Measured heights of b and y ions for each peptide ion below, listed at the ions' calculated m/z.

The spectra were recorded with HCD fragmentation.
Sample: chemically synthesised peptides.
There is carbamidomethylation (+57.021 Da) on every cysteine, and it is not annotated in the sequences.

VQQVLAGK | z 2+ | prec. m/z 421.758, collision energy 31
147.113   18 "y1" / 204.134   65 "y2" / 228.134   90 "b2" / 275.171   100 "y3"
356.193   23 "b3" / 372.224   3 "y7(2+)" / 388.255   83 "y4" / 455.261   3 "b4"
487.324   47 "y5" / 615.382   86 "y6" / 743.441   26 "y7"

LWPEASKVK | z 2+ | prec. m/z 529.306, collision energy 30
147.113   7 "y1" / 246.181   1 "y2" / 300.171   30 "b2" / 379.724   59 "y7(2+)"
461.308   1 "y4" / 472.764   5 "y8(2+)" / 532.345   7 "y5" / 661.388   5 "y6"
758.441   100 "y7"

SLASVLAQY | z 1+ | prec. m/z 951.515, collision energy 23
201.123   1 "b2" / 272.160   4 "b3" / 310.140   19 "y2" / 359.193   7 "b4"
381.177   10 "y3" / 458.261   54 "b5" / 494.261   53 "y4" / 571.345   96 "b6"
593.329   13 "y5" / 642.382   100 "b7" / 680.361   14 "y6" / 751.398   10 "y7"
770.441   77 "b8"

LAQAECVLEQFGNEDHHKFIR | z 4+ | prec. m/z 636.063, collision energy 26
175.119   7 "y1" / 185.128   22 "b2" / 234.147   1 "y5(3+)" / 288.203   2 "y2"
313.187   11 "b3" / 350.716   2 "y5(2+)" / 384.224   6 "b4" / 418.211   2 "y10(3+)"
419.246   9 "y6(2+)" / 435.271   5 "y3" / 467.234   10 "y11(3+)" / 476.759   4 "y7(2+)"
509.920   5 "y12(3+)" / 513.267   8 "b5" / 552.934   3 "y13(3+)" / 563.366   3 "y4"
590.629   9 "y14(3+)" / 598.302   9 "y9(2+)" / 623.652   3 "y15(3+)" / 626.813   100 "y10(2+)"
673.297   21 "b6" / 676.995   7 "y16(3+)" / 700.347   99 "y11(2+)" / 720.009   4 "y17(3+)"
743.688   15 "y18(3+)" / 764.376   57 "y12(2+)" / 772.366   45 "b7" / 786.375   15 "y19(3+)"
810.054   8 "y20(3+)" / 828.898   88 "y13(2+)" / 837.484   7 "y6" / 885.440   58 "y14(2+)"
885.450   58 "b8" / 934.974   10 "y15(2+)" / 952.511   2 "y7" / 1014.492   7 "b9"
1014.989   8 "y16(2+)" / 1079.510   5 "y17(2+)" / 1115.029   4 "y18(2+)" / 1142.551   5 "b10"
1252.618   2 "y10"

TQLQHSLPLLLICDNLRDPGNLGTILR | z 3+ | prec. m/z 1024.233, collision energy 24
175.119   6 "y1" / 230.114   24 "b2" / 343.198   13 "b3" / 401.287   2 "y3"
471.256   14 "b4" / 502.335   2 "y4" / 608.315   24 "b5" / 695.347   16 "b6"
719.910   18 "y13(2+)" / 777.423   2 "y14(2+)" / 808.431   23 "b7" / 857.439   3 "y15(2+)"
905.484   4 "b8" / 913.981   4 "y16(2+)" / 940.557   61 "y9" / 970.523   5 "y17(2+)"
1008.557   2 "b17(2+)" / 1018.568   100 "b9" / 1027.065   3 "y18(2+)" / 1055.584   2 "y10"
1066.070   41 "b18(2+)" / 1132.133   55 "y20(2+)" / 1188.675   17 "y21(2+)" / 1232.191   38 "y22(2+)"
1300.721   31 "y23(2+)" / 1364.750   9 "y24(2+)" / 1421.292   4 "y25(2+)" / 1632.878   2 "b14"

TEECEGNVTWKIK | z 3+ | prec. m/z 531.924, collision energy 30
147.113   38 "y1" / 231.098   84 "b2" / 260.197   24 "y2" / 338.213   13 "y5(2+)"
360.140   8 "b3" / 388.292   15 "y3" / 473.279   17 "y8(2+)" / 520.171   8 "b4"
537.801   14 "y9(2+)" / 574.371   37 "y4" / 617.816   48 "y10(2+)" / 675.419   69 "y5"
682.337   100 "y11(2+)" / 746.859   29 "y12(2+)" / 774.487   14 "y6" / 820.278   11 "b7"
888.530   7 "y7" / 945.552   21 "y8" / 1074.594   11 "y9"